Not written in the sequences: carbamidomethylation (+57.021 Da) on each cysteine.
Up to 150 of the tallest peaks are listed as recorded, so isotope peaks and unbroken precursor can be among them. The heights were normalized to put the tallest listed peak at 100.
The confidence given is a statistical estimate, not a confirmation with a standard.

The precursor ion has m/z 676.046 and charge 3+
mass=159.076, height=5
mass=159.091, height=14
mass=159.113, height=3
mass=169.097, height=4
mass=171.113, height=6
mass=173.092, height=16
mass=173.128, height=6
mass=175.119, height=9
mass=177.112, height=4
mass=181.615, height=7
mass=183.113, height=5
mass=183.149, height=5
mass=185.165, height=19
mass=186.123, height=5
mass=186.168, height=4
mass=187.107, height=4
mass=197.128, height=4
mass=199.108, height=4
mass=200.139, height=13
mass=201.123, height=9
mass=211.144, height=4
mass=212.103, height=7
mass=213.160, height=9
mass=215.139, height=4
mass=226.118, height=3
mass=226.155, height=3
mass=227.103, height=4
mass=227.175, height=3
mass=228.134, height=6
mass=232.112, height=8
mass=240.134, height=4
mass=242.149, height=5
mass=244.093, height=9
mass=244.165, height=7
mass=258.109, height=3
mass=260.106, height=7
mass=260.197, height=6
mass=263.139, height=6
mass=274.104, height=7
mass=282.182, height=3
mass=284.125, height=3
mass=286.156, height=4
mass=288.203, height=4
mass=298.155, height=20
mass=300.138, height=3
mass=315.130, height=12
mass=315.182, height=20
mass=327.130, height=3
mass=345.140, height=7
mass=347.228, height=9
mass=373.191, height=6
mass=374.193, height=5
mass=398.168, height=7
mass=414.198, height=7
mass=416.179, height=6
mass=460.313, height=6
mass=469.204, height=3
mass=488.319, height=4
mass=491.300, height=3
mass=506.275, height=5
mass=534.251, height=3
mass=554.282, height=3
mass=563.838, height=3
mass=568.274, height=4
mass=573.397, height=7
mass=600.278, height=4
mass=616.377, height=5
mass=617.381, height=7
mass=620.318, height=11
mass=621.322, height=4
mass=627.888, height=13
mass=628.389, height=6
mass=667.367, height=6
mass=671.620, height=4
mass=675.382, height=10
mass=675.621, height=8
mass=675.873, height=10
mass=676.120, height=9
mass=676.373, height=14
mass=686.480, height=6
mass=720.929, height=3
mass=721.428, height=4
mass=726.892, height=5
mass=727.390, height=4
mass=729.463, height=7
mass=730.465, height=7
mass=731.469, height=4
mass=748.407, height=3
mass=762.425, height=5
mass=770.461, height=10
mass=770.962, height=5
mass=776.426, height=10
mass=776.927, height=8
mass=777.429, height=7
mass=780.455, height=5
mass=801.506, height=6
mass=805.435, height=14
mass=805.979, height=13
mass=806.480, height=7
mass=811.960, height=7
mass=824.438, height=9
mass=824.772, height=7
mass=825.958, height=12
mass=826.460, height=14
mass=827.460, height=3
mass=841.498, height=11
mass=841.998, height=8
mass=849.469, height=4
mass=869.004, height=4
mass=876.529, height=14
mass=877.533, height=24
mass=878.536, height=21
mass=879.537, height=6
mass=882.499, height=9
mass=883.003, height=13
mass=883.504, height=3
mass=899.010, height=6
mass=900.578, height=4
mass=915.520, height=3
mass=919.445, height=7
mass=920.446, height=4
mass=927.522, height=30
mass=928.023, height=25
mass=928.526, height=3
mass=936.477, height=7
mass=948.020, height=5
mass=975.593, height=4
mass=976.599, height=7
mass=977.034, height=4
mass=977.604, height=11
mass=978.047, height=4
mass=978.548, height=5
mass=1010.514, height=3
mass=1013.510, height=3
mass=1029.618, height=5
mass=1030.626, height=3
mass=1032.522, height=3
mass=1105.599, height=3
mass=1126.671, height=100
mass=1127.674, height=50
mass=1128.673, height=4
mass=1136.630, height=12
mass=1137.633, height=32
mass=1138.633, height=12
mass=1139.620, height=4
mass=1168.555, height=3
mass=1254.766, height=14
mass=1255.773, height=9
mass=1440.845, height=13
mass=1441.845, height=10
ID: ATGDAAVWKPEVDILLSLK
Est. probability: 0.99
PTMs: none | Molecular formula: C93H152N22O28 | Monoisotopic mass: 2025.1146 Da | Share of listed intensity explained: 41% | Cleavages seen: 16 of 18 | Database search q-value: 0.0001 | Protein: Methionine--tRNA ligase, cytoplasmic (MetRS, A1ZBE9) | Protein positions: 982-1000 | Species: Drosophila melanogaster | Neutral mass: 2025.116 Da | Stretches of unproven order: A1-T2, L18-K19
Interpreted peaks:
  1126.671 y10
  1127.674 y10 M+1
  927.522 y17^2
  928.023 y17^2 M+1
  173.092 b2
  159.091 imm(W)
  1254.766 y11
  1440.845 y12
  805.979 y14^2
  627.888 y11^2
  315.130 int GDAA
  841.498 y15^2
  770.461 y13^2
  1441.845 y12 M+1
  244.093 int GDA
  347.228 y3
  1255.773 y11 M+1
  841.998 y15^2 M+1
  806.480 y14^2 M+1
  573.397 y5
  398.168 b5-H2O
  274.104 int TGD
  345.140 b4
  212.103 b3-H2O
  628.389 y11^2 M+1
  899.010 y16^2
  460.313 y4
  416.179 b5
  260.197 y2
  801.506 y7
  686.480 y6
  667.367 int PEVDIL
  1029.618 y9
  770.962 y13^2 M+1
  242.149 int AAV
  568.274 b7-H2O
  1128.673 y10 M+2
  721.428 y12^2 M+1
  900.578 y8
  469.204 b6-H2O
  928.526 y17^2 M+2
  554.282 int PEVDI
  1030.626 y9 M+1
  327.130 b4-H2O
  258.109 int DAA
  563.838 y10^2
  720.929 y12^2

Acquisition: Sample source (organism): Drosophila melanogaster. Experimental condition: material: ovary; genotype: transgenic Zucchini-TurboID; treatment: bait: Zucchini-TurboID; extract: streptavidin-enriched biotinylated peptides. Proteolytic enzyme: trypsin. MS instrument: Orbitrap Eclipse | fragmentation: HCD.